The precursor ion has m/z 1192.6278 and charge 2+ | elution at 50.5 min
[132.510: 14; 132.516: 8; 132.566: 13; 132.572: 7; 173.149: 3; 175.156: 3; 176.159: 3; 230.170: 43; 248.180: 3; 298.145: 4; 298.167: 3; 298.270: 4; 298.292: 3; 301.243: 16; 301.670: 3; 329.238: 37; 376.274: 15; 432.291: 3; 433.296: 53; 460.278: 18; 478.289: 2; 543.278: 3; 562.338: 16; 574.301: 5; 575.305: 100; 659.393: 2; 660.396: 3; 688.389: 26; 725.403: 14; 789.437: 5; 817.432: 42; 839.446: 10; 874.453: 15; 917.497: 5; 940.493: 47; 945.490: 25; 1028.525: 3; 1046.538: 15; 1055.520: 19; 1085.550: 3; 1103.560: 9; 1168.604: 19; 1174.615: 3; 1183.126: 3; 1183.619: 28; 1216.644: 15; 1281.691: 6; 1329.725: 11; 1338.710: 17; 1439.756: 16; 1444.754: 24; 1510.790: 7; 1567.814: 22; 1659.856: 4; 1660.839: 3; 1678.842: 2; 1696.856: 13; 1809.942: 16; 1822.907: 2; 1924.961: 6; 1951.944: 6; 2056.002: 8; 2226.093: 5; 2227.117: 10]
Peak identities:
  376.274 y1 +K(+229.16)
  433.296 y2 +G
  562.338 y3 +E
  725.403 y4 +Y
  839.446 y5 +N
  940.493 y6 +T
  1055.520 y7 +D
  1168.604 y8 +L
  1281.691 y9 +L
  1338.710 y10 +G
  1439.756 y11 +T
  1510.790 y12 +A
  1567.814 y13 +G
  1696.856 y14 +E
  1809.942 y15 +I
  1924.961 y16 +D
  2056.002 y17 +M
  329.238 b1 +(+229.16)-V
  460.278 b2 +M
  575.305 b3 +D
  688.389 b4 +I
  817.432 b5 +E
  874.453 b6 +G
  945.490 b7 +A
  1046.538 b8 +T
  1103.560 b9 +G
  1216.644 b10 +L
  1329.725 b11 +L
  1444.754 b12 +D
  1659.856 b14 +TN
  1822.907 b15 +Y
  1951.944 b16 +E
  1678.842 y14-18
  1085.550 b9-18
  301.243 a1
  660.396 a4
  789.437 a5
  917.497 a7
  1183.619 precursor-18^2
  230.170 intact tag
Candidates, best first:
1) (+229.16)-VMDIEGATGLLDTNYEGK(+229.16)	almost certain, 99%
Molecular formula: C98[13C]8H172N22[15N]2O35S; Calculated mass: 2383.2347 Da; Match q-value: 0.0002; From protein: Cofactor-independent phosphoglycerate mutase (DQK91_00455, A0A6M4XB28); Species: Oceanidesulfovibrio marinus

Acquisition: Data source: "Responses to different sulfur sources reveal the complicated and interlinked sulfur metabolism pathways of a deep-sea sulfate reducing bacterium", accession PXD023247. Organism of origin: Oceanidesulfovibrio marinus. The digesting enzyme was trypsin. MS instrument: Q Exactive Plus | fragmentation: HCD.